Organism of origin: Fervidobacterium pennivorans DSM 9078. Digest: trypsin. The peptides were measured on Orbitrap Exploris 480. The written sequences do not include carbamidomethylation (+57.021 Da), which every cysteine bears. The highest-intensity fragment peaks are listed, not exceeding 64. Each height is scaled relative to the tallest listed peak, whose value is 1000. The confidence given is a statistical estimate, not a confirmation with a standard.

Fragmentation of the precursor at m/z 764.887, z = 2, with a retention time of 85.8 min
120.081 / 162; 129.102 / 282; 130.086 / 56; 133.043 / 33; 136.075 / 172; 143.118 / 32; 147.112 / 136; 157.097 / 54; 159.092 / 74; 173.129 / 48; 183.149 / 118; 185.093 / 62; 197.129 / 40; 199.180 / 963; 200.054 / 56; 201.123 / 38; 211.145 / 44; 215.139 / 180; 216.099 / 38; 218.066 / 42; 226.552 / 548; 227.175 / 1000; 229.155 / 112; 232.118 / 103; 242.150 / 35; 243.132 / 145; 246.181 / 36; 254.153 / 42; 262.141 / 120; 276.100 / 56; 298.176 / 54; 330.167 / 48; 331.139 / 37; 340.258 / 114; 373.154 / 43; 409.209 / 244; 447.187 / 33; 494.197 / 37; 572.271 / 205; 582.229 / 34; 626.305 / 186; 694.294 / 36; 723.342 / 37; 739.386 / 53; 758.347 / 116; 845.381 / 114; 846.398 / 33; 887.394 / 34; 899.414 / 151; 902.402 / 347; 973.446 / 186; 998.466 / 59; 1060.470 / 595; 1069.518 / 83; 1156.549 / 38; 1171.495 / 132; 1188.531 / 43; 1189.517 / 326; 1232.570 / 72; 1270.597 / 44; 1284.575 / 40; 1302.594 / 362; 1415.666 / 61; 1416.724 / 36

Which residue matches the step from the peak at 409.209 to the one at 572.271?
The peaks are 163.062 apart, matching tyrosine (Y) with residue mass 163.063.

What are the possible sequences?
{"ILLQ[Deamidated]SAGSWYFDK": "99%"}

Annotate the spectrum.
120.081  imm F
129.102  y1-H2O
130.086  y1-NH3
136.075  imm Y
147.112  y1
159.092  imm W
199.180  a2
215.139  int(LQ[Deamidated]-CO)
216.099  int(SAG)
227.175  b2
243.132  int(LQ[Deamidated])
262.141  y2
330.167  int(LQ[Deamidated]S)
331.139  int(GSW)
340.258  b3
409.209  y3
572.271  y4
758.347  y5
845.381  y6
902.402  y7
973.446  y8
1060.470  y9
1171.495  y10-H2O
1189.517  y10
1284.575  y11-H2O
1302.594  y11
1415.666  y12